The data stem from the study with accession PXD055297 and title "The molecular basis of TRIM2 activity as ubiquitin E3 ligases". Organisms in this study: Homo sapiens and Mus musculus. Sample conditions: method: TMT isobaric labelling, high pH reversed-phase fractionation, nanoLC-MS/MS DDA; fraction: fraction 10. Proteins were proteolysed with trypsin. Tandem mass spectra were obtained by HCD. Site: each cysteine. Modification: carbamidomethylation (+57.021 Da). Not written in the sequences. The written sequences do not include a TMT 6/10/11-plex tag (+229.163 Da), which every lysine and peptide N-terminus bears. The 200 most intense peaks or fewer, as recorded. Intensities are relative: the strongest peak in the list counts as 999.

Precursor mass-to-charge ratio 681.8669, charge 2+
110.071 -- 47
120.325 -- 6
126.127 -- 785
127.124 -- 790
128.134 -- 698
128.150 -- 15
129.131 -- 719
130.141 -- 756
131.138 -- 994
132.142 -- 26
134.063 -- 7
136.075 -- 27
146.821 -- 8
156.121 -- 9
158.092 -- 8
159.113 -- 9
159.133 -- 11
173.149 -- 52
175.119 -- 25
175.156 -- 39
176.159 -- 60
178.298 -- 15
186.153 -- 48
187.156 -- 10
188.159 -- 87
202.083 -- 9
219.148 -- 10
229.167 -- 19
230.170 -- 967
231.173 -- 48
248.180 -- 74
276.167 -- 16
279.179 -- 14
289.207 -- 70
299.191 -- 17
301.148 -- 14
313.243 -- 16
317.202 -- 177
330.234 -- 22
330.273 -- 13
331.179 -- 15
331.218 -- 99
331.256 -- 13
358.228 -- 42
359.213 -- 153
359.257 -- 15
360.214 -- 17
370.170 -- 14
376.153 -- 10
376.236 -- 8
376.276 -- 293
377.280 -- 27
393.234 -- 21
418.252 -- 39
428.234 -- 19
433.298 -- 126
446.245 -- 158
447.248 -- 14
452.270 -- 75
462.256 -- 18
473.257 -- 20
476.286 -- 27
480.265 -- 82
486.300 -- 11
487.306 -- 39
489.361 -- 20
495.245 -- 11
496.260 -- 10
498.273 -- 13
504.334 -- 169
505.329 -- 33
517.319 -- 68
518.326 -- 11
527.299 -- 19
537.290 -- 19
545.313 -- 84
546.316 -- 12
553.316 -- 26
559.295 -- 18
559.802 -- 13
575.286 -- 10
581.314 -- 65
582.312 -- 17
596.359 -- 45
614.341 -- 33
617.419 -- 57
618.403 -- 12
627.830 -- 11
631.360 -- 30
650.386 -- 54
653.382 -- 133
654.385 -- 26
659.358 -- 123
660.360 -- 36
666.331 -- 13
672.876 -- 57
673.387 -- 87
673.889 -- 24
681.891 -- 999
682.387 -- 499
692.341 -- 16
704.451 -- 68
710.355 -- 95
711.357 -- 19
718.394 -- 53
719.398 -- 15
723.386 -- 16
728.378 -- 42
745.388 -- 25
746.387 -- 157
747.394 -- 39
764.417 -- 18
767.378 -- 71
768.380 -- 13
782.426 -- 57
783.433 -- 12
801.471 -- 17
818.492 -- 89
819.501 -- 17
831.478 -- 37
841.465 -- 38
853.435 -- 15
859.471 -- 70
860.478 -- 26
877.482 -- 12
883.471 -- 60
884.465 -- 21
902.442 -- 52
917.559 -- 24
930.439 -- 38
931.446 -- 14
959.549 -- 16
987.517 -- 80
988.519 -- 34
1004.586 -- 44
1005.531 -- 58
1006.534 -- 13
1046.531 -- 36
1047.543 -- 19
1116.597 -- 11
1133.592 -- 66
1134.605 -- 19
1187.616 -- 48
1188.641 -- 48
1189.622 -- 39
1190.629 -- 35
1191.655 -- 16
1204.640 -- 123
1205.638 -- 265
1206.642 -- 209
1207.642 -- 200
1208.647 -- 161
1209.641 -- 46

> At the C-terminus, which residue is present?
K, lysine.

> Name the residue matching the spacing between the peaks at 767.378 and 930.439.
The gap equals 163.061 and corresponds to tyrosine (Y), which has a residue mass of 163.063.

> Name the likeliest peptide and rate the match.
- SYTEGYGK (0.99)

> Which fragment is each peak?
126.13 reporter; 127.12 reporter; 128.13 reporter; 129.13 reporter; 130.14 reporter; 131.14 reporter; 132.14 reporter M+1; 136.08 immonium Y; 230.17 whole tag; 231.17 whole tag M+1; 289.21 a1; 317.20 b1; 376.28 y1; 377.28 y1 M+1; 433.30 y2; 452.27 a2; 462.26 b2-H2O; 480.27 b2; 553.32 a3; 581.31 b3; 582.31 b3 M+1; 596.36 y3; 653.38 y4; 654.39 y4 M+1; 692.34 b4-H2O; 710.36 b4; 711.36 b4 M+1; 764.42 y5-H2O; 767.38 b5; 768.38 b5 M+1; 782.43 y5; 783.43 y5 M+1; 883.47 y6; 902.44 a6; 930.44 b6; 931.45 b6 M+1; 1046.53 y7; 1047.54 y7 M+1
Further peaks fit a co-eluting peptide: ESVNSIQK/2 at m/z 681.90, with 446.25 b2; 504.33 y2; 545.31 b3; 617.42 y3; 659.36 b4; 704.45 y4; 746.39 b5; 818.49 y5; 859.47 b6; 917.56 y6